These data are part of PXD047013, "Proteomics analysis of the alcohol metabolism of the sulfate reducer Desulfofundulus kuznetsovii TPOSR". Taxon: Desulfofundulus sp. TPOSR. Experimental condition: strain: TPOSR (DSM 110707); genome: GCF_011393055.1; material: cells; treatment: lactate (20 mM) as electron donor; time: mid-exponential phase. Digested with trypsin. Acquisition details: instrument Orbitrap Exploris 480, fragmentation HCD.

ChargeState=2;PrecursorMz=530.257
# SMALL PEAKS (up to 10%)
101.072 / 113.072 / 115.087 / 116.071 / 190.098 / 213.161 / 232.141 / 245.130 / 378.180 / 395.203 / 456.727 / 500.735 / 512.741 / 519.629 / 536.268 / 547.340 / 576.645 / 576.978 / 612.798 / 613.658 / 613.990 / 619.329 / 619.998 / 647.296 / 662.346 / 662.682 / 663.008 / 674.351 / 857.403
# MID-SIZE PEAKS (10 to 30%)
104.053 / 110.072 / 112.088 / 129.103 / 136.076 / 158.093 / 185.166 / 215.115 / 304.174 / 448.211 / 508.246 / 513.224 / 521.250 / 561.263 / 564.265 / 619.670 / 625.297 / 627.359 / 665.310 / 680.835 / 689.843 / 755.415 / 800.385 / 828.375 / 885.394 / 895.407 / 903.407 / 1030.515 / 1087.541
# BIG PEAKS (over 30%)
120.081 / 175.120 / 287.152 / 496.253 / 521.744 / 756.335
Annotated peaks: y1 +R = 175.120; y2 +G = 232.141; y3 +Y = 395.203; y4 +T = 496.253; y5 +E = 625.297; y6 +M = 756.335; y7^2 +R = 456.727; b2 +FR = 304.174; b4 +ME = 564.265; b5 +T = 665.310; b6 +Y = 828.375; b7 +G = 885.394; y1-17 = 158.093; y2-17 = 215.115; y3-17 = 378.180; y7-17 = 895.407; y7-17^2 = 448.211; b2-17 = 287.152; b5-18 = 647.296; a4 = 536.268; a7 = 857.403; prec-18^2 = 521.250; prec-17^2 = 521.744; imm(M) = 104.053; imm(R-17) = 112.088; imm(F) = 120.081; imm(Y) = 136.076
Putative peptide: FRMETYGR (prob. 99%)
Modified residues: none
Formula: C46H70N14O13S
Theoretical neutral mass: 1058.4967 Da
Intensity explained: 61%
Source protein: Fe-S oxidoreductase (SAMN02745219_00785, A0A1M6CWW4)
Protein positions: 405-412
Measured neutral mass: 1058.499 Da
Another precursor seems to contribute: VLPGHGPASTIGEEAR/3 at m/z 530.95, with b2 = 213.161; y5 = 561.263; y6 = 674.351; y10 = 1030.515; y11 = 1087.541